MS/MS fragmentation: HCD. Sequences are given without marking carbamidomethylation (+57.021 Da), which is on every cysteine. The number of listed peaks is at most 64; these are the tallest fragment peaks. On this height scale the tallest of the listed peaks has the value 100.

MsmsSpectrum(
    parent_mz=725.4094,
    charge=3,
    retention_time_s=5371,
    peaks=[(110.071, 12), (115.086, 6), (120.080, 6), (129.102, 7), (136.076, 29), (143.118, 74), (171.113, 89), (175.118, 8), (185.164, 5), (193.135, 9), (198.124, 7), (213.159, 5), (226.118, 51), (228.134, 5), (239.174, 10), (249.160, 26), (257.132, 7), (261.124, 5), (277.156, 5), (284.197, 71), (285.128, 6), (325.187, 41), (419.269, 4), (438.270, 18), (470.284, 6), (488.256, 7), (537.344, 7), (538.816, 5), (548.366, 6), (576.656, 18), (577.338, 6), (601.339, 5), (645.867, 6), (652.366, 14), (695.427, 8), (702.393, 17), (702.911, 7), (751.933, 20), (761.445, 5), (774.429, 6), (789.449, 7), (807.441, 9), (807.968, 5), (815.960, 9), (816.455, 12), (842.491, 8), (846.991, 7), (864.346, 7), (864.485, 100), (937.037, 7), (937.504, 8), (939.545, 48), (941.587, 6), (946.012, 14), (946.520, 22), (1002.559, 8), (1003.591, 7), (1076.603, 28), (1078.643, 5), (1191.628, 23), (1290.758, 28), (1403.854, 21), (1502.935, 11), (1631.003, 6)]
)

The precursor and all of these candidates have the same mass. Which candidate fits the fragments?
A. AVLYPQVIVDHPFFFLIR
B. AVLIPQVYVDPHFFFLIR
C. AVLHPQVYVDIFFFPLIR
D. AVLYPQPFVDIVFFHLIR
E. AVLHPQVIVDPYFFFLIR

A. Matched b and y ions by option: 14 for A, 11 for B, 7 for C, 8 for D and 8 for E.

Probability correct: 0.99
Ions assigned: [(864.485, "y14²⁺"), (171.113, "b2"), (143.118, "a2"), (284.197, "b3"), (226.118, "int. PQ"), (939.545, "y7"), (325.187, "int. PQV"), (136.076, "imm Y"), (1076.603, "y8"), (249.160, "int. LY-CO"), (1191.628, "y9"), (946.520, "y15²⁺ 13C"), (751.933, "y12²⁺"), (438.270, "int. PQVI"), (702.393, "y11²⁺"), (946.012, "y15²⁺"), (652.366, "int. PQVIVD"), (816.455, "y13²⁺ 13C"), (110.071, "imm H"), (807.441, "y13-NH3²⁺"), (815.960, "y13²⁺"), (842.491, "y6"), (1002.559, "y16²⁺"), (175.118, "y1"), (695.427, "y5"), (937.504, "y15-NH3²⁺"), (198.124, "int. PQ-CO"), (120.080, "imm F"), (277.156, "int. LY"), (228.134, "int. QV"), (261.124, "int. YP"), (185.164, "int. VL-CO"), (213.159, "int. VL")]